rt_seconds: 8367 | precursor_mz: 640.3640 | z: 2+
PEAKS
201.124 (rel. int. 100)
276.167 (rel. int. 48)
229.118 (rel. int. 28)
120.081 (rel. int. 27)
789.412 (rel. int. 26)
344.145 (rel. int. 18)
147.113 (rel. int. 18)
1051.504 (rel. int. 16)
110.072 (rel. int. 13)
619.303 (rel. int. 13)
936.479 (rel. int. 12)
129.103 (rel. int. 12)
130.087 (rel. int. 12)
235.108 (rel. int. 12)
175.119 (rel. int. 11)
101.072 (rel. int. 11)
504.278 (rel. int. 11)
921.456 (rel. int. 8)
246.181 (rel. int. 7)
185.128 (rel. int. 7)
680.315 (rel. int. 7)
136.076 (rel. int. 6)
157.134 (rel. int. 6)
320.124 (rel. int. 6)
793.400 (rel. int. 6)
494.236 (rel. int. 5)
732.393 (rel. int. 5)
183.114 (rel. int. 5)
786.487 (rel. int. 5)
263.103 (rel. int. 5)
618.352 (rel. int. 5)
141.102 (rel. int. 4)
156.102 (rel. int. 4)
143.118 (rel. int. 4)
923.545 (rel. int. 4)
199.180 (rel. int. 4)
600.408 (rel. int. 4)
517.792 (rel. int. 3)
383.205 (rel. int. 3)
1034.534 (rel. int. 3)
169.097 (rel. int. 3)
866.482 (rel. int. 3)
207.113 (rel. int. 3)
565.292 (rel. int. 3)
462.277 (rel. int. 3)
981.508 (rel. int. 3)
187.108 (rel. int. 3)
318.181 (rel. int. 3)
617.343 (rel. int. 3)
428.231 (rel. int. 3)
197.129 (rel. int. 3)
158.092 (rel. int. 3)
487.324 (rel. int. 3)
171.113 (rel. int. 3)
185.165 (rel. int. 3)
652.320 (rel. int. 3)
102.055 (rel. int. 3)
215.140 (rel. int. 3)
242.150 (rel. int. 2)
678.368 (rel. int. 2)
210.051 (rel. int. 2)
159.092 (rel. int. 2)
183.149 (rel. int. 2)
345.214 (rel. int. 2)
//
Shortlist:
1) DLQHWIQLVK (99%)
Modifications: none | Elemental formula: C60H94N16O15 | Mass error: +3.9 ppm | From protein: Lipase (lipl-7, O17766) | Organism: Caenorhabditis elegans | Precursor neutral mass: 1278.713 Da
Annotation:
147.113: y1+ +K
246.181: y2+ +V
487.324: y4+ +QL
600.408: y5+ +I
786.487: y6+ +W
923.545: y7+ +H
462.277: y7++
229.118: b2+ +DL
494.236: b4+ +QH
680.315: b5+ +W
793.400: b6+ +I
921.456: b7+ +Q
1034.534: b8+ +L
129.103: y1-H2O+
130.087: y1-NH3+
517.792: y8-NH3++
201.124: a2+
652.320: a5+
242.150: LQ internal
428.231: WIQ internal
565.292: LQHW internal
101.072: immonium Q
110.072: immonium H
159.092: immonium W
Another precursor seems to contribute: DIDFGIDLDTR [z=2] - y1+ 175.119, y2+ 276.167, b3+ 344.145, y4+ 504.278, y5+ 619.303, y6+ 732.393, y7+ 789.412, y8+ 936.479, y9+ 1051.504

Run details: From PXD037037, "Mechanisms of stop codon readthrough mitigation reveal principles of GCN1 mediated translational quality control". Species listed for the study: Caenorhabditis elegans and Homo sapiens. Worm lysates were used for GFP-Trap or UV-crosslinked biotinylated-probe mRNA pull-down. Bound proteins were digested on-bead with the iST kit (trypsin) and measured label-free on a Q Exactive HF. The digestion used trypsin. Acquisition: HCD on Q Exactive HF.